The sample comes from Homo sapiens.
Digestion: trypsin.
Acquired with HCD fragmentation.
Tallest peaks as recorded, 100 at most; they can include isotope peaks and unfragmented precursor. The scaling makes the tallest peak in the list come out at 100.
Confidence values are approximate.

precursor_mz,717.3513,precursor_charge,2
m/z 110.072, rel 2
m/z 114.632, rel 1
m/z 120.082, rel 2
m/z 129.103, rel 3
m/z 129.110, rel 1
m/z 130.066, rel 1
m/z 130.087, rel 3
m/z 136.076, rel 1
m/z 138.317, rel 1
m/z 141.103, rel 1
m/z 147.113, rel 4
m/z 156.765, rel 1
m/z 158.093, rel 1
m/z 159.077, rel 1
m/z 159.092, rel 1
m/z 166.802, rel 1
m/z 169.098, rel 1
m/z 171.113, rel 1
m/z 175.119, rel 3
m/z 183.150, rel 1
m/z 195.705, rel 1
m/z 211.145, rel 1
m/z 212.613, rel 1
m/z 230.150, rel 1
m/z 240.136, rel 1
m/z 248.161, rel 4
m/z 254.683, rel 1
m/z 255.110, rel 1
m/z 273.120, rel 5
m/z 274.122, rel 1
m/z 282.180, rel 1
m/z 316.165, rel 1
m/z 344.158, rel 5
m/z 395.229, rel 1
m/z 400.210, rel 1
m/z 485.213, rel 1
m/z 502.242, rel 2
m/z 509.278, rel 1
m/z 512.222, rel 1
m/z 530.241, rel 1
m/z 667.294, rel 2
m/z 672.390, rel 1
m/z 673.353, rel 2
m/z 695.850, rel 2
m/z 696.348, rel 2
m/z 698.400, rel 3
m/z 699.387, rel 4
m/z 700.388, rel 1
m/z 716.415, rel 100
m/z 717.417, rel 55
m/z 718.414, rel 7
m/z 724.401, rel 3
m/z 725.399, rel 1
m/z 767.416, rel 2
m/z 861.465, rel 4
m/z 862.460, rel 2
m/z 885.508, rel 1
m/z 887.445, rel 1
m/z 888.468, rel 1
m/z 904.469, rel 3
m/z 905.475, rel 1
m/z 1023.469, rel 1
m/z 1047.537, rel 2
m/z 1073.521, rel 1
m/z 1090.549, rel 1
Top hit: TGNAWHSK[Carbamyl]NFTK (very high, 98%)
Theoretical neutral mass: 1432.6848 Da | Share of listed intensity explained: 19% | Bonds covered: 9 of 11 | Taxon: Homo sapiens | Observed mass: 1432.688 Da
Assignments: 110.072 Imm-H, 120.082 Imm-F, 129.103 y1-18, 130.087 y1-17, 147.113 y1, 159.077 b2, 159.092 Imm-W, 230.150 y2-18, 248.161 y2, 255.110 b3-18, 273.120 b3, 274.122 b3 M+1, 316.165 a4, 344.158 b4, 395.229 y3, 502.242 a5, 509.278 y4, 512.222 b5-18, 530.241 b5, 667.294 b6, 767.416 y6, 887.445 y7-17, 904.469 y7, 905.475 y7 M+1, 1073.521 y8-17, 1090.549 y8